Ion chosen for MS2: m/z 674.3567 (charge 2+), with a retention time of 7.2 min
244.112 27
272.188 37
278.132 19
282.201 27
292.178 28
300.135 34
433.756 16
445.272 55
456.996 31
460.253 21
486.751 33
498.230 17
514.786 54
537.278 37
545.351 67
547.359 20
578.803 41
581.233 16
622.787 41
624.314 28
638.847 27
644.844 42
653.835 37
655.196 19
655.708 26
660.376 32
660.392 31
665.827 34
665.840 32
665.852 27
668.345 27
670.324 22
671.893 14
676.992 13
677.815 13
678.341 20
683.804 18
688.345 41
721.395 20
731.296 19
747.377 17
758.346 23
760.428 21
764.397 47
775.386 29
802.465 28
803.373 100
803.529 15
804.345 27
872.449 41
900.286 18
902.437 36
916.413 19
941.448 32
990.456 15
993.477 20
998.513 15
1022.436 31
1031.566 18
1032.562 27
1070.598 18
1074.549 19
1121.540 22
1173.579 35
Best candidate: [Carbamidomethyl]-YVRPDDVSLAR (55%)
Measured neutral mass: 1346.699 Da
Peaks accounted for:
| m/z | ion |
|---|---|
| 545.351 | y5 |
| 660.376 | y6 |
| 775.386 | y7 |
| 872.449 | y8 |
| 514.786 | y9++ |
| 688.345 | b5 |
| 803.373 | b6 |
| 902.437 | b7 |
| 1173.579 | b10 |
| 670.324 | b5-H2O |
| 665.840 | precursor-NH3++ |

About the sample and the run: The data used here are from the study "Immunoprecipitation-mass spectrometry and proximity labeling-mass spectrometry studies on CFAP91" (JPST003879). The sample was sourced from Mus musculus. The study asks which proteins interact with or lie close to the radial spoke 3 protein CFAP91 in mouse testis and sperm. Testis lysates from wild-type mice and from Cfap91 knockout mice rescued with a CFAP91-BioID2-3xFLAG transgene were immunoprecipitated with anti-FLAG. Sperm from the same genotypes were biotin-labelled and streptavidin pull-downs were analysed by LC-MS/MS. Sample details: method: nanoLC-MS/MS, timsTOF Pro. Digestion of the proteins employed trypsin.